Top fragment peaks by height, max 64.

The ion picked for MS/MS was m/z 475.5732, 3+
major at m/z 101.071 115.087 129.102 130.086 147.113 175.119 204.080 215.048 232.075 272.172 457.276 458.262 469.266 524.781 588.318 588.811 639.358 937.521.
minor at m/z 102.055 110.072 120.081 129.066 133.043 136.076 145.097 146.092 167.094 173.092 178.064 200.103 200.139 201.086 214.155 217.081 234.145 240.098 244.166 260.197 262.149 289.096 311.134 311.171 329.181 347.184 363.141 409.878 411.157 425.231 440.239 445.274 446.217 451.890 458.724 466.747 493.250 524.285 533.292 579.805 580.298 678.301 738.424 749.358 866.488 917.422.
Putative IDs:
1. AC[Carbamidomethyl]QQAQVH[Carbamidomethyl]ANLK, probability 0.90
Formula: C58H97N21O19S
Monoisotopic mass: 1423.6990 Da
Error: -0.9 ppm
Cleavages seen: 9 of 11
Precursor neutral mass: 1423.698 Da
Fragment assignments:
* 101.071 = Q immonium
* 110.072 = H immonium
* 129.102 = y1-H2O+
* 130.086 = y1-NH3+
* 133.043 = C(cam) immonium
* 147.113 = y1+
* 204.080 = a2+
* 232.075 = b2+
* 260.197 = y2+
* 425.231 = y7-NH3++
* 445.274 = y4+
* 469.266 = y8++
* 493.250 = int AQVH[Carbamidomethyl]
* 524.781 = y9-NH3++
* 533.292 = y9++
* 588.811 = y10-NH3++
* 639.358 = y5+
* 738.424 = y6+
* 866.488 = y7+
* 937.521 = y8+

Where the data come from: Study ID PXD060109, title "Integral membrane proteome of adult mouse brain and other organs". The sample material stems from Mus musculus. Experimental condition: genotype: wild type; material: kidney; extract: integral membrane fraction (carbonate-extracted); time: adult. Proteins were cut into peptides with trypsin.